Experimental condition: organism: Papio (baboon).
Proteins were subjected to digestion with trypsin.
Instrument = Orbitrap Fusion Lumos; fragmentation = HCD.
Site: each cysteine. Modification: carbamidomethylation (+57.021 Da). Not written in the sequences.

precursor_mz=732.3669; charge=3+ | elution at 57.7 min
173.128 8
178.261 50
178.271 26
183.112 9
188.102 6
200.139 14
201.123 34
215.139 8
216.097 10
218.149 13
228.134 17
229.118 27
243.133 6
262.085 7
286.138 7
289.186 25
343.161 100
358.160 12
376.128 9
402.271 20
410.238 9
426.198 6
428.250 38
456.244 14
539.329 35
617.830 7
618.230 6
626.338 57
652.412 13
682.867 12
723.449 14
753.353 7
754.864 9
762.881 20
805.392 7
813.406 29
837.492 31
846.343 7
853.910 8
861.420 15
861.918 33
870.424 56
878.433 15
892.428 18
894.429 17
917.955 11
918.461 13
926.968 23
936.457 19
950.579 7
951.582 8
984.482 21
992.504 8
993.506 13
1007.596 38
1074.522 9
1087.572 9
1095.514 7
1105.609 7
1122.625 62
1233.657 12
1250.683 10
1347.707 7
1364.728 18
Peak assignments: 188.102: int. NT-CO | 200.139: a3 | 201.123: y2-NH3 | 216.097: int. NT | 218.149: y2 | 228.134: b3 | 229.118: int. ID | 262.085: int. TC | 286.138: int. GID | 289.186: y3 | 343.161: b4 | 376.128: int. NTC | 402.271: y4 | 428.250: a5 | 456.244: b5 | 539.329: y5 | 652.412: y6 | 682.867: y13++ | 723.449: y7 | 762.881: y14++ | 813.406: y15++ | 837.492: y8 | 861.420: y16-H2O++ | 861.918: y16-NH3++ | 870.424: y16++ | 917.955: y17-H2O++ | 918.461: y17-NH3++ | 926.968: y17++ | 950.579: y9 | 951.582: y9 M+1 | 984.482: y18++ | 1007.596: y10 | 1122.625: y11 | 1233.657: y12-NH3 | 1250.683: y12 | 1347.707: y13-NH3 | 1364.728: y13
Proposed peptide: GGIDINTCNQN(deam)GLNALHLAAK
Probability: 99%
Runners-up: nothing close
Molecular formula: C91H151N29O32S
Theoretical neutral mass: 2194.0801 Da
Error: -0.5 ppm
Explained intensity: 69%
Cleavages seen: 17 of 20
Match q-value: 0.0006
Measured neutral mass: 2194.079 Da